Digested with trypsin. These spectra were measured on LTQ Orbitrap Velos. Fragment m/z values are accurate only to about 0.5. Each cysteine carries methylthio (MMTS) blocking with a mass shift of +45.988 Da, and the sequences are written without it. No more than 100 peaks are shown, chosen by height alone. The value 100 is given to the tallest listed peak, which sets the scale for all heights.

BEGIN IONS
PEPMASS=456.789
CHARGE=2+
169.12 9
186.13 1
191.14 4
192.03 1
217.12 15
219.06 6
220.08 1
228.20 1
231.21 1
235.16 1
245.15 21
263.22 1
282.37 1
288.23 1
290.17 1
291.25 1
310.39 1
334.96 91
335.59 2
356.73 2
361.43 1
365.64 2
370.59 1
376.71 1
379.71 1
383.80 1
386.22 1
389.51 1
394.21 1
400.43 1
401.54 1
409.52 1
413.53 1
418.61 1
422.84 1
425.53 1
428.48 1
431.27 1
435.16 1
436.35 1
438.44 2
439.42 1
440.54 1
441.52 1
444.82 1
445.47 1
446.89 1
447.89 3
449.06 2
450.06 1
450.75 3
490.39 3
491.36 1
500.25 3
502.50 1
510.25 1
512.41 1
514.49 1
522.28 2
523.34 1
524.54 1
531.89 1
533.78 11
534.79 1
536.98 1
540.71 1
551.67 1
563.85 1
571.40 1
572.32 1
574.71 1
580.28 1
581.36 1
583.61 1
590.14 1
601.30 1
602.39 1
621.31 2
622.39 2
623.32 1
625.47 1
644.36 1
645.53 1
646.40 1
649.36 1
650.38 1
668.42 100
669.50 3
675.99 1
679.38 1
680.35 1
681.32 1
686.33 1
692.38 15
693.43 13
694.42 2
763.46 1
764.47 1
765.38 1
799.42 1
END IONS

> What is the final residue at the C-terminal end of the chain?
That is arginine (R).

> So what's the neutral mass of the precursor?
First m/z − 1.00728, then × 2: 911.563 Da.

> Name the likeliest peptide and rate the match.
IMPAVIIR
Reliability: 0.90

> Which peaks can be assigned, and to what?
217.12 a2, 245.15 b2, 334.96 y6^2+, 447.89 parent-H2O^2+, 500.25 y4, 668.42 y6, 669.50 y6 iso1

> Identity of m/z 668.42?
Ion: y6. m/z: 668.42. Corresponds to the last 6 residues (PAVIIR), charge 1+.

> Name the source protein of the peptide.
Large ribosomal subunit protein uL14 (BEMITA_LOCUS13138, A0A9P0AMC9), residues 76 to 83.

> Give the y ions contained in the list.
y4 and y6.